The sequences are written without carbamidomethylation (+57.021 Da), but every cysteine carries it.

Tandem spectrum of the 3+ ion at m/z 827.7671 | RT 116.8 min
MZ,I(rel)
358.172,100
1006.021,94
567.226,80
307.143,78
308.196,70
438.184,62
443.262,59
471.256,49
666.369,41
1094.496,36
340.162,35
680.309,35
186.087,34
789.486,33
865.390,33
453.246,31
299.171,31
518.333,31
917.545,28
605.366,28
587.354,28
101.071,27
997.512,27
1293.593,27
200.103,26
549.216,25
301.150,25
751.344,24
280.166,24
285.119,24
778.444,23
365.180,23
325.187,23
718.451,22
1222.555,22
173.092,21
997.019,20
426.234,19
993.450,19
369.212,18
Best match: TAQGIPPLPLSLAQTQNAIEMCK
Probability: 99%
Modified residues: only the fixed ones
Share of listed intensity explained: 80%
Protein: Aconitate hydratase B (acnB, A0AAI8QH17)
Organism: Helicobacter cinaedi
Observed mass: 2480.279 Da
Explained peaks: Imm-Q at 101.071; b2 at 173.092; int. QG at 186.087; int. AQ at 200.103; int. QGI at 299.171; b3 at 301.150; y2 at 307.143; int. IPP at 308.196; b4-H2O at 340.162; b4 at 358.172; y3 at 438.184; a5 at 443.262; b5-H2O at 453.246; b5 at 471.256; int. PPLPL at 518.333; y4-H2O at 549.216; y4 at 567.226; int. PPLPLS at 605.366; y5 at 680.309; y6 at 751.344; b8 at 778.444; y7 at 865.390; y8 at 993.450; y18-H2O(2+) at 997.019; y18-NH3(2+) at 997.512; y18(2+) at 1006.021; y9 at 1094.496; y10 at 1222.555; y11 at 1293.593

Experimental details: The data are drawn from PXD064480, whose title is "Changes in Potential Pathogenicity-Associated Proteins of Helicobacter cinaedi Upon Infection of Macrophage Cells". Sample origin: Helicobacter cinaedi CCUG 18818 = ATCC BAA-847. Experimental condition: strain: ATCC BAA-847. Peptides were produced with trypsin as the protease. Instrument = Q Exactive HF.